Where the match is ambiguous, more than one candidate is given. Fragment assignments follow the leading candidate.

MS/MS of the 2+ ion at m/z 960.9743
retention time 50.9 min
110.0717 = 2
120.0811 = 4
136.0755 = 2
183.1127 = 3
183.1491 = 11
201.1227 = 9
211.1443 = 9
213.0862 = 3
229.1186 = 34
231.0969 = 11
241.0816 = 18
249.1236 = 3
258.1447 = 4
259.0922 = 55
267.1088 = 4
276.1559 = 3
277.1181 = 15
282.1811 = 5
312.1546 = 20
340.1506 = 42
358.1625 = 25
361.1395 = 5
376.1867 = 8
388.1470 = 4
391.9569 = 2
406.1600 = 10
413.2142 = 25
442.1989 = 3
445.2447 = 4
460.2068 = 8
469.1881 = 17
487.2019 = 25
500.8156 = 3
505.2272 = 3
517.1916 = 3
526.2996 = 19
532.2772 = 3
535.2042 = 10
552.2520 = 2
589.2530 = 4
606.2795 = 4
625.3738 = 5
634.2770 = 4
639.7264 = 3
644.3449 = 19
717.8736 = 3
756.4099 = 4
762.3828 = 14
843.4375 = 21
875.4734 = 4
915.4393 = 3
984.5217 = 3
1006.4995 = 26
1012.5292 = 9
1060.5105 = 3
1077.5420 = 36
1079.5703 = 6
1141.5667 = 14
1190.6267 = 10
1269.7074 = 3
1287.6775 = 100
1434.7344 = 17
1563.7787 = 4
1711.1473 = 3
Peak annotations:
- 110.0717: imm. H
- 120.0811: imm. F
- 136.0755: imm. Y
- 183.1491: PI-CO internal
- 201.1227: EV-CO internal
- 211.1443: PI internal
- 229.1186: EV internal
- 231.0969: a2
- 241.0816: b2-H2O
- 249.1236: EF-CO internal
- 258.1447: y2-H2O
- 259.0922: b2
- 267.1088: HE internal
- 276.1559: y2
- 277.1181: EF internal
- 282.1811: PIA internal
- 340.1506: b3-H2O
- 358.1625: b3
- 376.1867: VEF internal
- 413.2142: y3
- 445.2447: PIAY internal
- 469.1881: b4-H2O
- 487.2019: b4
- 505.2272: EVEF internal
- 526.2996: y4
- 532.2772: PIAYS internal
- 606.2795: a5
- 625.3738: y5
- 634.2770: b5
- 644.3449: y11++
- 717.8736: y12++
- 756.4099: y6
- 843.4375: y7
- 915.4393: b8
- 1006.4995: y8
- 1060.5105: b9-H2O
- 1077.5420: y9
- 1190.6267: y10
- 1287.6775: y11
- 1434.7344: y12
- 1563.7787: y13
Suggested sequence: EEVEFPIAYSMVIHEK, very strong, 99%
PTMs: none
Chemical formula: C88H133N19O27S
Theoretical neutral mass: 1919.9339 Da
Matched intensity: 81%
Bond coverage: 13 of 15
Source protein: Beta-1,3-galactosyl-O-glycosyl-glycoprotein beta-1,6-N-acetylglucosaminyltransferase 3 (GCNT3, O95395)
Protein positions: 127-142
Taxon: Homo sapiens
Measured neutral mass: 1919.934 Da
Order not fixed by the main ion series: E15-K16

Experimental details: This one is from Homo sapiens. Enzyme: trypsin. The peptide ions were fragmented by HCD.